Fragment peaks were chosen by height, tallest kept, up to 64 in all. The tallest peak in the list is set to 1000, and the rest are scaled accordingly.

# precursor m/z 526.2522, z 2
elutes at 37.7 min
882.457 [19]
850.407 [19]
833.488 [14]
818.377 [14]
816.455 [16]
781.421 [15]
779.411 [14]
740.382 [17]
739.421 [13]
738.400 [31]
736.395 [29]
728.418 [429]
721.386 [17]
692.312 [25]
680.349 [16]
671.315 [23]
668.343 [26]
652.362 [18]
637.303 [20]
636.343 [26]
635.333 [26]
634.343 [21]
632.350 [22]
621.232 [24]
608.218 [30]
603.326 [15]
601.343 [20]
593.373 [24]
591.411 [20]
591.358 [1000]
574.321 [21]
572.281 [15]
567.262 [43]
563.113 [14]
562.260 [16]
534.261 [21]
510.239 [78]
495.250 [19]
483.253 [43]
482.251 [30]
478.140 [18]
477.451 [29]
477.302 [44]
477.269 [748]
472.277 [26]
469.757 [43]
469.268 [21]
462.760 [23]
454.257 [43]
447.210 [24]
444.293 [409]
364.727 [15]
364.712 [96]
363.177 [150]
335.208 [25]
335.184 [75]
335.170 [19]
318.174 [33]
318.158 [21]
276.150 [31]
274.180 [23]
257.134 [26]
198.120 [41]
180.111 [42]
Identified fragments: 444.293 -> y4, 591.358 -> y5, 728.418 -> y6, 364.712 -> y6²⁺, 608.218 -> b5, 363.177 -> b4-H3PO4, 510.239 -> b5-H3PO4, 567.262 -> b6-H3PO4, 680.349 -> b7-H3PO4, 779.411 -> b8-H3PO4, 477.269 -> precursor-H3PO4²⁺
Candidate: GS(+79.97)VHFGLVR
Probability: 99%
Molecular formula: C44H71N14O14P | Bonds covered: 3 of 8 | Organism: Homo sapiens | Neutral mass: 1050.490 Da | Residues whose order the peaks leave open: G1-V3, G6-R9

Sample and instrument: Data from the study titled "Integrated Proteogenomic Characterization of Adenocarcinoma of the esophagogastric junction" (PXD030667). The sample was taken from Homo sapiens. The peptides come from proteins digested with trypsin. Acquired on autoflex.